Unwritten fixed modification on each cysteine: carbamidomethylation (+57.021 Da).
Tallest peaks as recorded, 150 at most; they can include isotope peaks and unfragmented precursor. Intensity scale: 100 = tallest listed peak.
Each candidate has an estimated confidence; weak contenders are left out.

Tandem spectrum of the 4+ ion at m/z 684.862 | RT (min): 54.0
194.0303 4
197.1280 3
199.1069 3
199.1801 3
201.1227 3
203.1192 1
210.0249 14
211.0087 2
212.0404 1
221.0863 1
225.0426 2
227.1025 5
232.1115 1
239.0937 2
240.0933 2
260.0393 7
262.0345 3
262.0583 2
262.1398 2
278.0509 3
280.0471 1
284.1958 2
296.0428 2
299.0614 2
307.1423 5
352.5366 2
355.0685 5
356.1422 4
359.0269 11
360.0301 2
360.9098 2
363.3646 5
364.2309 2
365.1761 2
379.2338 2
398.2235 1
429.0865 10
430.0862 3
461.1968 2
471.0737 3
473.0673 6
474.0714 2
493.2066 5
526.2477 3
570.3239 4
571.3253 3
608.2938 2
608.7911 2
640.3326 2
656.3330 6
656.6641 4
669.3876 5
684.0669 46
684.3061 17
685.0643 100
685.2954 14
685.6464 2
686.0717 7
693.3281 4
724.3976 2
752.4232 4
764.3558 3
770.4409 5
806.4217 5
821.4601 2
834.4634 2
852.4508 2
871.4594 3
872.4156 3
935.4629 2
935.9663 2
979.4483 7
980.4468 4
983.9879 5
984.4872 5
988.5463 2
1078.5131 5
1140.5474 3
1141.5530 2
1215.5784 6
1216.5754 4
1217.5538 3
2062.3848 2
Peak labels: y2 +CK (307.1423), y4 +GE (493.2066), y6 +SL (693.3281), y7 +A (764.3558), y9 +SQ (979.4483), y10 +V (1078.5131), y11 +H (1215.5784), y11^2 (608.2938), y15^2 (806.4217), y17^2 +EE (935.4629), y18^2 +P (983.9879), y18^3 (656.3330), b6 (570.3239), b7 +V (669.3876), b8 +T (770.4409), b8-H2O (752.4232), b16-NH3^2 (821.4601), int GIL (284.1958), int PEE (356.1422), int LIH (364.2309), int PEEGI (526.2477), b6 M+1 (571.3253), y11^2 M+1 (608.7911), y18^3 M+1 (656.6641), y17^2 M+1 (935.9663), y9 M+1 (980.4468), y18^2 M+1 (984.4872), y11 M+1 (1216.5754)
Assignment: SGKPVTVTPEEGILIHVSQASLGECK
Confidence in the match: 90%
Other candidates: none
Elemental formula: C118H198N32O40S; Intensity explained: 24%; Bonds covered: 12 of 25; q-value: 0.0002; Precursor neutral mass: 2735.419 Da; Order not shown by the fragments: S1-T6, G12-I15, S18-Q19, S21-L22, G23-E24, C25-K26

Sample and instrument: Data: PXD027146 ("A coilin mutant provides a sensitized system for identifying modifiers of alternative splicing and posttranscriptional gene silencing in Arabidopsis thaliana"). Species of origin: Arabidopsis thaliana. Sample conditions: strain: Col-0; material: seedlings; time: 2 weeks old. Proteolysis was carried out with trypsin. Instrument: Q Exactive (fragmentation by HCD).